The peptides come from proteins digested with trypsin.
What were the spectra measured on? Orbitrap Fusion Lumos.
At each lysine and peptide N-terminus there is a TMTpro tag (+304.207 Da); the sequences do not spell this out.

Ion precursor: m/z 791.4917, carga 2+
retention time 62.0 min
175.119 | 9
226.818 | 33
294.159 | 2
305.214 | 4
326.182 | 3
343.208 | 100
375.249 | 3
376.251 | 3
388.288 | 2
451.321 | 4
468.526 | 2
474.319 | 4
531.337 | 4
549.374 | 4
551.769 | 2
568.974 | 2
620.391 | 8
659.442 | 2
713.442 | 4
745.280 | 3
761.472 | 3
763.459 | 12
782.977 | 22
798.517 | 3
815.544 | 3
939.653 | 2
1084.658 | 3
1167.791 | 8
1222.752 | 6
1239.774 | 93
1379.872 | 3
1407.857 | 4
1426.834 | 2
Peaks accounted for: y1 +R = 175.119; y3 +PA = 343.208; b1 +A = 376.251; b4 +GII = 659.442; b5 +R = 815.544; b9 = 1239.774; b9++ = 620.391; b11 +PA = 1407.857; y3-NH3 = 326.182; b5-NH3 = 798.517; b9-NH3 = 1222.752; a11 = 1379.872; prec-NH3++ = 782.977; tag ion = 305.214
Best hit: AGIIRPVLDPAR (probable, 90%)
Modified residues: only the fixed ones
Chemical formula: C65[13C]7H125N19[15N]2O18
Explained intensity: 73%